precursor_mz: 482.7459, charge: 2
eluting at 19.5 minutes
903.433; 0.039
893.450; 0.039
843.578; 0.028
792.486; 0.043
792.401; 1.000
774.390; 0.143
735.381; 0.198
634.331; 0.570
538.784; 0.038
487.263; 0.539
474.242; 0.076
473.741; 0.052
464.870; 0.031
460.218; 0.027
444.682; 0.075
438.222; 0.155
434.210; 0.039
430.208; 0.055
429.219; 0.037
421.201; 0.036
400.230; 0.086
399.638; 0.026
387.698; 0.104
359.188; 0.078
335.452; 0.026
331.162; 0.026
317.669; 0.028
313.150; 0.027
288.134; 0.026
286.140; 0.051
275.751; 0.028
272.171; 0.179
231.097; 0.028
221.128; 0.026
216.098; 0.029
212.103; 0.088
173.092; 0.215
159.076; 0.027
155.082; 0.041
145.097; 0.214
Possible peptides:
#1 ATGTFSQPR: 0.99
Elemental formula: C41H65N13O14
Error: -0.2 ppm
Bonds covered: 7 of 8
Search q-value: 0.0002
Species: Dehalococcoides mccartyi
Measured neutral mass: 963.477 Da
Order not shown by the fragments: P8-R9
Explained peaks: {"272.171": "y2", "400.230": "y3", "487.263": "y4", "634.331": "y5", "317.669": "y5^2", "735.381": "y6", "792.401": "y7", "893.450": "y8", "173.092": "b2", "331.162": "b4", "359.188": "y6-H2O^2", "774.390": "y7-H2O", "387.698": "y7-H2O^2", "438.222": "y8-H2O^2", "155.082": "b2-H2O", "212.103": "b3-H2O", "313.150": "b4-H2O", "460.218": "b5-H2O", "145.097": "a2", "473.741": "precursor-H2O^2", "159.076": "int(TG)", "216.098": "int(SQ)"}

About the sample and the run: The sample derives from Dehalococcoides mccartyi CBDB1. Sample conditions: strain: CBDB1; material: cells; medium: carbonate-buffered synthetic medium with acetate, hydrogen and 1,2,3-trichlorobenzene. The proteins underwent trypsin digestion.